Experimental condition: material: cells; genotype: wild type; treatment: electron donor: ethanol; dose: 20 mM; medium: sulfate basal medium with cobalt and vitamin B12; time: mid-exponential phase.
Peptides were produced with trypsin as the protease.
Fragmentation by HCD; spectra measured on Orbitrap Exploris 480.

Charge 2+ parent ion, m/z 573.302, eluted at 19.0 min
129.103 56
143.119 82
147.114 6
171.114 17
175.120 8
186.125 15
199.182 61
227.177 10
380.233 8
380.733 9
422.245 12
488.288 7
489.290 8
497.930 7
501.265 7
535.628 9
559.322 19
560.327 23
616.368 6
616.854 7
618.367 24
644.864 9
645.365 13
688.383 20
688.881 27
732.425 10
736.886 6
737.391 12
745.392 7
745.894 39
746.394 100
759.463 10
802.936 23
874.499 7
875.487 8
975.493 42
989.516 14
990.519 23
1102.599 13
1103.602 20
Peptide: GIGGENPVFQK
Match confidence: 0.90
Mods: none; Formula: C51H80N14O16; Theoretical neutral mass: 1144.5877 Da; Matched intensity: 30%; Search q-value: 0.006; From protein: Ribonucleoside-diphosphate reductase (C3Y92_19175, A0A4P6HQG1); Order not shown by the fragments: G1-I2, G3-N6, P7-V8, F9-Q10
Fragment annotation: {"y1": 147.11, "y3": 422.25, "y5": 618.37, "y9": 975.49, "b2": 171.11, "y1-H2O": 129.10, "a2": 143.12}